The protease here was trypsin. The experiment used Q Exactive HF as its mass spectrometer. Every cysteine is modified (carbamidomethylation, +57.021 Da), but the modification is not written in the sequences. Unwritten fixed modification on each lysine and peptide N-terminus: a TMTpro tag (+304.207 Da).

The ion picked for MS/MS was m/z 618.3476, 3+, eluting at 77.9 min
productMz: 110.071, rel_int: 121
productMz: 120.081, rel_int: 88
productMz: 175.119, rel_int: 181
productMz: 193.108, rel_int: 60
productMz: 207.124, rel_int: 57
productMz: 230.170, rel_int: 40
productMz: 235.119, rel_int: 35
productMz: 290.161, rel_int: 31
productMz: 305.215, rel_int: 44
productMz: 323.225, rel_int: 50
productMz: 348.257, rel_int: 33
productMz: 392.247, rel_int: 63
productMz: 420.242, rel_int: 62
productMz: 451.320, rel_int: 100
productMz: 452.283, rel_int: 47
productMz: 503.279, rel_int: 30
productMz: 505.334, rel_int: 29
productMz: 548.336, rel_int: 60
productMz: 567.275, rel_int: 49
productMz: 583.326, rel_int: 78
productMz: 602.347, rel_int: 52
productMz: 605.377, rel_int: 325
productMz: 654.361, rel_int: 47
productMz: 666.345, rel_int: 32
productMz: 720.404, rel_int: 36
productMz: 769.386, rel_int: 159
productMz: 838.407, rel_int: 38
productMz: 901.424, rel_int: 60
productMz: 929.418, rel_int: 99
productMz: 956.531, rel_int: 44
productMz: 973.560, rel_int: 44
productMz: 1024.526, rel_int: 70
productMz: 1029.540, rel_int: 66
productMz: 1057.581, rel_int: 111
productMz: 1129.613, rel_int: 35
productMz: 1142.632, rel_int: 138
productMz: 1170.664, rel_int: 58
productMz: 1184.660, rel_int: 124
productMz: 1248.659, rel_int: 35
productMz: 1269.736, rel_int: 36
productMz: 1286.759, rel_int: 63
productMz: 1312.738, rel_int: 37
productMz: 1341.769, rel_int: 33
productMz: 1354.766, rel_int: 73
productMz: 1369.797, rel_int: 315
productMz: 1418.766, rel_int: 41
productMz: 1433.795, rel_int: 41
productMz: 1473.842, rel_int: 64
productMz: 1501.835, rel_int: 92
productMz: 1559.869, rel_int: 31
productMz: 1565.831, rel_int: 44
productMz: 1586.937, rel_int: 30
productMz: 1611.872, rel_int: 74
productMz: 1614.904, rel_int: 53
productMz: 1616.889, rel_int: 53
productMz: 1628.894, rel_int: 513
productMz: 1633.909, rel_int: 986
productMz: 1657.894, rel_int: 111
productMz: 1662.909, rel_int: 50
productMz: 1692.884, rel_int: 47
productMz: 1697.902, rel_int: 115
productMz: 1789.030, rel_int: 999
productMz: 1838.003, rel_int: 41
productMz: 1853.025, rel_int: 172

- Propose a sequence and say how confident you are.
  DM(+15.99)VITRPDIGFLR [0.98]

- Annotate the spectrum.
  120.081 (imm(F)); 175.119 (y(1)); 305.215 (whole tag); 392.247 (a(1)); 420.242 (b(1)); 503.279 (b(2)-CH4SO); 567.275 (b(2)); 602.347 (b(3)-CH4SO); 605.377 (y(5)); 666.345 (b(3)); 720.404 (y(6)); 956.531 (y(8)-NH3); 973.560 (y(8)); 1057.581 (y(9)-NH3); 1170.664 (y(10)-NH3); 1184.660 (b(8)-CH4SO); 1248.659 (b(8)); 1269.736 (y(11)-NH3); 1286.759 (y(11)); 1354.766 (b(10)-CH4SO); 1369.797 (y(12)-CH4SO); 1418.766 (b(10)); 1433.795 (y(12)); 1501.835 (b(11)-CH4SO); 1565.831 (b(11)); 1853.025 (precursor)

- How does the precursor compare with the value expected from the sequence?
  Calculated m/z: 618.3473; error: +0.4 ppm.

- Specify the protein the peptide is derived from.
  Clavesin-2 (Clvs2, A6JUQ6), residues 36 to 48; number of other genes with the same peptide: 1.

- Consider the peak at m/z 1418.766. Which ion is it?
  Identity of m/z 1418.766: b(10) - the first 10 residues (DMVITRPDIG), charge 1+.